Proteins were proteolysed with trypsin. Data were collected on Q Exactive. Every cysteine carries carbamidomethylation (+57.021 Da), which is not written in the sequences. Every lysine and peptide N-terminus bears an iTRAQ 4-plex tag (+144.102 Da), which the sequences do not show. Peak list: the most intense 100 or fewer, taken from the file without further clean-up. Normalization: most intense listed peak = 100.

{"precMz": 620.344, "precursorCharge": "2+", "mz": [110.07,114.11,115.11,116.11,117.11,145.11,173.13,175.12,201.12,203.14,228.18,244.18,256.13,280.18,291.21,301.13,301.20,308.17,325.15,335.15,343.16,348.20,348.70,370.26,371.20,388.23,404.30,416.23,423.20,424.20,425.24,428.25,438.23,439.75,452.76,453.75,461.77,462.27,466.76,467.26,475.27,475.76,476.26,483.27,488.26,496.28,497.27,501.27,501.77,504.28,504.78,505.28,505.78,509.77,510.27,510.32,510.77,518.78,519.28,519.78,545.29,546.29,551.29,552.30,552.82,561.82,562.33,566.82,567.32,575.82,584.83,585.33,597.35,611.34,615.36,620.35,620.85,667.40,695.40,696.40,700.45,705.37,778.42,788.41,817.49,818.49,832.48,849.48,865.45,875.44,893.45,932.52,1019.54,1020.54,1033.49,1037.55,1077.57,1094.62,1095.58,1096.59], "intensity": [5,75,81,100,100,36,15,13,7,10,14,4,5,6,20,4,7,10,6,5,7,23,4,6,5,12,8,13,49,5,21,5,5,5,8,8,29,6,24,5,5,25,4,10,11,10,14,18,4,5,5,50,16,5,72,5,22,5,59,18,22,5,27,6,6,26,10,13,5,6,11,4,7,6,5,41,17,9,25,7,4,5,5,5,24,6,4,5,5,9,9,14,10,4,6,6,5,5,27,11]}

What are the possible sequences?
YDKPGTSLA
Confidence: 0.99

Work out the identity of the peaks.
117.11: reporter, 116.11: reporter, 115.11: reporter, 114.11: reporter, 510.27: b7-H2O++, 519.28: b7++, 423.20: b2+, 620.35: p++, 145.11: intact tag, 475.76: b6++, 695.40: b3+, 466.76: y8++, 817.49: y7+, 510.77: b7-H2O++ isotope, 545.29: y6+, 425.24: b5++, 519.78: b7++ isotope, 620.85: p++ isotope, 173.13: internal SL-CO, 932.52: y8+, 566.82: b8-H2O++, 388.23: internal DK, 203.14: y2+, 1019.54: b7-H2O+, 308.17: b1+, 667.40: a3+, 201.12: internal SL, 343.16: internal PGTS, 696.40: b3+ isotope, 575.82: b8++, 611.34: p-H2O++, 280.18: a1+, 1037.55: b7+, 818.49: y7+ isotope, 370.26: internal KP, 849.48: b5+, 467.26: y8++ isotope, 424.20: b2+ isotope, 567.32: b8-H2O++ isotope, 546.29: y6+ isotope, 256.13: internal PGT, 476.26: b6++ isotope, 1020.54: b7-H2O+ isotope

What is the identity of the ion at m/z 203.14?
Ion y2+ is the peak at m/z 203.14: the last 2 residues (LA), charge 1+.